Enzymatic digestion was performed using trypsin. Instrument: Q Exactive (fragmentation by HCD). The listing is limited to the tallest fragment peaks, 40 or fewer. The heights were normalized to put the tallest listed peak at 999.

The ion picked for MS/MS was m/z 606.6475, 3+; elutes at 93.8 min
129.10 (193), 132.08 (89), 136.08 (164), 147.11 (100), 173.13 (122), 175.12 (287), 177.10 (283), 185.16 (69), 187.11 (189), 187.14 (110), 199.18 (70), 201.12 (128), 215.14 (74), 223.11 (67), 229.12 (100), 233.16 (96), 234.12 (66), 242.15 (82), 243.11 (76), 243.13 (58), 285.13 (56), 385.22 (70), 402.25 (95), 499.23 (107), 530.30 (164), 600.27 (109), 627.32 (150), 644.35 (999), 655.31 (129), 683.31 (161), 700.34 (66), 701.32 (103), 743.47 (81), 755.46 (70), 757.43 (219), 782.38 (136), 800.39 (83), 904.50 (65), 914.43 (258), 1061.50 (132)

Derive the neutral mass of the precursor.
Multiplying (m/z − 1.00728) by 3 gives a neutral mass of 1816.921 Da.

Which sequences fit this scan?
DVFHTTVNFINQNLR [very strong]

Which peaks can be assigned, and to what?
644.35 is y5, 175.12 is y1, 914.43 is b8, 757.43 is y6, 187.11 is a2, 530.30 is y4, 683.31 is b6-H2O, 627.32 is y5-NH3, 782.38 is b7-H2O, 1061.50 is b9, 201.12 is internal TV, 173.13 is internal TV-CO, 600.27 is b5, 499.23 is b4, 701.32 is b6, 402.25 is y3, 800.39 is b7, 243.11 is internal NQ, 385.22 is y3-NH3, 700.34 is b12-NH3²⁺, 904.50 is y7, 285.13 is internal FH

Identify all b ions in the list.
b4, b5, b6, b7, b8 and b9.

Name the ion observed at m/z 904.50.
The identity of the m/z 904.50 peak is y7: the last 7 residues (FINQNLR), charge 1+.

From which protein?
BH3-interacting domain death agonist (BID, P55957), residues 169 to 183.